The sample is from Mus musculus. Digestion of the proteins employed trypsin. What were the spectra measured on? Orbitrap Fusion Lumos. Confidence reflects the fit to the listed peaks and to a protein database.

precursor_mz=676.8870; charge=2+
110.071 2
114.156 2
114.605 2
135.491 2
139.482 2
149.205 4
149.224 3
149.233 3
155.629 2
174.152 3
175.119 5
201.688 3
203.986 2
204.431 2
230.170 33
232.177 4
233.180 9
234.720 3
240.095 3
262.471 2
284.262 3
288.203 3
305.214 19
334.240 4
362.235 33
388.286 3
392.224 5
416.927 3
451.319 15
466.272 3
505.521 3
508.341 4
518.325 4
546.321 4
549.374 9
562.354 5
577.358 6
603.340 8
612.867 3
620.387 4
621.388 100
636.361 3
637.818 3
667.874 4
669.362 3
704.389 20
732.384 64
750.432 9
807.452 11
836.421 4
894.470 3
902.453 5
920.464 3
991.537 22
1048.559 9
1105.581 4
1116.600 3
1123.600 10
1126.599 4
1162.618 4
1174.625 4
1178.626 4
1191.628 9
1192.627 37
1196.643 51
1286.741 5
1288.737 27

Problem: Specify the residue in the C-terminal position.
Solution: Residue: lysine (K).

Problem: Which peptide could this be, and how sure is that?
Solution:
  [+304.2071]-GPSGEP[+15.9949]GK[+304.2071]: 90%

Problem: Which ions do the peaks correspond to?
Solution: y1 (451.319) | y2 (508.341) | y3 (621.388) | y4 (750.432) | y5 (807.452) | y7 (991.537) | b1 (362.235) | b3 (546.321) | b4 (603.340) | b5 (732.384) | b7 (902.453) | a1 (334.240) | a3 (518.325) | a5 (704.389) | whole tag (305.214)

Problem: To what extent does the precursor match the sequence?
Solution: Calculation gives m/z 676.8869, hence an error of +0.1 ppm.

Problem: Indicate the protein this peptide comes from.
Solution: Collagen alpha-1(II) chain (Col2a1, P28481), residues 999 to 1006; the same sequence is also encoded elsewhere (other genes: 2).

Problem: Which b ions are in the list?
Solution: b1, b3, b4, b5 and b7.